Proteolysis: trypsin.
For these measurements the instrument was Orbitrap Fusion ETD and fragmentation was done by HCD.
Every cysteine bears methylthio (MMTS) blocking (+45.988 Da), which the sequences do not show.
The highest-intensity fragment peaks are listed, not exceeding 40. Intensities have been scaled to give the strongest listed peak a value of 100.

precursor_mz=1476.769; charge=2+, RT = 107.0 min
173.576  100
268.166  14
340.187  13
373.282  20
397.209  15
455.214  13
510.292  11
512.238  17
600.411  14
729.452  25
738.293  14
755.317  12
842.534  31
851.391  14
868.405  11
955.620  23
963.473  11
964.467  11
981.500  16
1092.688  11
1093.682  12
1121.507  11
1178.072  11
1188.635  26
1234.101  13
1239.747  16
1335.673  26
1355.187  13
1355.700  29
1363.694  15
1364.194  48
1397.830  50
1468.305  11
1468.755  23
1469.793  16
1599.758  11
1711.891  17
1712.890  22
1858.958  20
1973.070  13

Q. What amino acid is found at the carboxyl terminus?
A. Lysine, i.e. K.

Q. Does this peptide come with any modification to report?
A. Negative.

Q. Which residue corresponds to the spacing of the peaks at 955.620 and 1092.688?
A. The interval measures 137.068 and matches histidine (H), residue mass 137.059.

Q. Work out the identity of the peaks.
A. {"373.282": "y3 +ILK", "600.411": "y5 +NI", "729.452": "y6 +E", "842.534": "y7 +L", "955.620": "y8 +L", "1092.688": "y9 +H", "1239.747": "y10 +F", "1469.793": "y12 +DD", "1711.891": "y14 +NQ", "1858.958": "y15 +F", "1363.694": "y23++", "981.500": "b9", "1355.700": "b12 +LFN", "1234.101": "b21++", "1355.187": "y23-NH3++", "963.473": "b9-H2O", "964.467": "b9-NH3", "268.166": "int IGP", "340.187": "int PLE", "397.209": "int GPLE", "455.214": "int PLED", "1093.682": "y9 isotope", "1712.890": "y14 isotope"}

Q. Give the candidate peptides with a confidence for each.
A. IIGPLEDNELFNQDDFHLLENIILK
Confidence: 0.99

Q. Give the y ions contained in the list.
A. y3, y5, y6, y7, y8, y9, y10, y12, y14, y15 and y23.

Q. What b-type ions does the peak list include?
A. b9, b12 and b21.

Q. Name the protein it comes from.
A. UDP-glucose:glycoprotein glucosyltransferase 1 (Uggt1, Q6P5E4), residues 899 to 923.